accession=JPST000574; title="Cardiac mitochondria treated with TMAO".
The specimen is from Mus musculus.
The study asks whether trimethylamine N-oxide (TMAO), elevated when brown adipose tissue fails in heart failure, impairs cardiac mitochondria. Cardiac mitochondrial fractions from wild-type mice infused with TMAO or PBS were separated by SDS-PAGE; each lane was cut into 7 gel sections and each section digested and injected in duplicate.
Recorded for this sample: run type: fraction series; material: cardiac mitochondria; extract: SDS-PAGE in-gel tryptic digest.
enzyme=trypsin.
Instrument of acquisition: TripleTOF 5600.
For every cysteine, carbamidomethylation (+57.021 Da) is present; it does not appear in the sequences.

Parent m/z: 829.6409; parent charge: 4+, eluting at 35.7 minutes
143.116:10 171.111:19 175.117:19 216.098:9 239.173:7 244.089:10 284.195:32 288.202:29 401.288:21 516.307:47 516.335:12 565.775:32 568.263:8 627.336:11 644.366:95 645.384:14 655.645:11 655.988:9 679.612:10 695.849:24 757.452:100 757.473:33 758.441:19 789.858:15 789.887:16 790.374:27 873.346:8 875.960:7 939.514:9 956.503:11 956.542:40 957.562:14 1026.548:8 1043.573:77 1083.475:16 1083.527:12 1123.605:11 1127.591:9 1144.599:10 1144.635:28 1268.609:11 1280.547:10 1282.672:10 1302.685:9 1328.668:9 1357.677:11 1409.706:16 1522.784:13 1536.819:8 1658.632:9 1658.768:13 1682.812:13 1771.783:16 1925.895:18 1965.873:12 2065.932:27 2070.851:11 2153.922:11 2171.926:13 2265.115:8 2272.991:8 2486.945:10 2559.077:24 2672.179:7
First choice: AVLASM[Oxidation]DNENM[Oxidation]HTPDIGGQGTTSQAIQDIIR, almost certain
Mods: oxidation on M6 and oxidation on M11 | Chemical formula: C135H223N41O52S2 | Intensity explained: 60% | Cleavages seen: 16 of 30 | Protein: Isocitrate dehydrogenase [NAD] subunit gamma 1, mitochondrial (Idh3g, P70404) | Stretches of unproven order: A1-V2, A4-E9, N10-D15, G17-Q19, Q24-A25
Explained peaks: y6 757.452 | y5 644.366 | y9 1043.573 | y4 516.307 | y8 956.542 | b3 284.195 | y2 288.202 | y10 1144.635 | y22 3+ 790.374 | b25 2559.077 | y3 401.288 | b2 171.111 | y1 175.117 | b16 1771.783 | b21 2171.926 | y5-NH3 627.336 | b20 2070.851 | b21-H2O 2153.922 | int. NE 244.089 | a2 143.116 | y12 1302.685 | y8-NH3 939.514 | int. SQ 216.098 | b15 1658.632 | y10-NH3 1127.591 | int. PDIGGQ 568.263 | y9-NH3 1026.548 | b22 2272.991 | b26 2672.179